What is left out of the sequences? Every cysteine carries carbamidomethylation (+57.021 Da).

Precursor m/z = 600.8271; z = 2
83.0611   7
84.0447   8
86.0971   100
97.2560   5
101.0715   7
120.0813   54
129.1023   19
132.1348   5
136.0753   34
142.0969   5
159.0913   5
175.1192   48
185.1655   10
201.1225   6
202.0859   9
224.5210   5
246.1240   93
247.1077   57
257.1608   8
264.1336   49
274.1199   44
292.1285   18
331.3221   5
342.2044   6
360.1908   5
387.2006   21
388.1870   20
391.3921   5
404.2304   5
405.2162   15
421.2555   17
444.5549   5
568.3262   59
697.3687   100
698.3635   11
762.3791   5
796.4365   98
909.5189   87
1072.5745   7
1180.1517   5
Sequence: QYLVEFFVR, 99%
Molecular formula: C59H85N13O14; Calculated monoisotopic mass: 1199.6339 Da; Mass error: +4.8 ppm; Share of listed intensity explained: 76%; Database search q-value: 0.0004; Species: Sordaria macrospora; Measured neutral mass: 1199.640 Da; Order not shown by the fragments: F7-V8
Marked peaks: Imm-E-H2O (84.0447) | Imm-L/I (86.0971) | a1+ (101.0715) | Imm-F (120.0813) | Imm-Y (136.0753) | y1+ (175.1192) | y2-NH3+ (257.1608) | a2+ (264.1336) | b2-H2O+ (274.1199) | b2+ (292.1285) | int. LVE (342.2044) | b3-H2O+ (387.2006) | b3-NH3+ (388.1870) | y3-NH3+ (404.2304) | b3+ (405.2162) | y3+ (421.2555) | y4+ (568.3262) | y5+ (697.3687) | b6-H2O+ (762.3791) | y6+ (796.4365) | y7+ (909.5189) | y8+ (1072.5745)

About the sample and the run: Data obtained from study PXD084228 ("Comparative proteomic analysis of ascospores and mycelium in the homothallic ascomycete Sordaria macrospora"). Sample source (organism): Sordaria macrospora. Sample conditions: genotype: wild type; medium: SWG medium. The digesting enzyme was trypsin. Peptides were fragmented with HCD and the spectra were recorded on Q Exactive HF.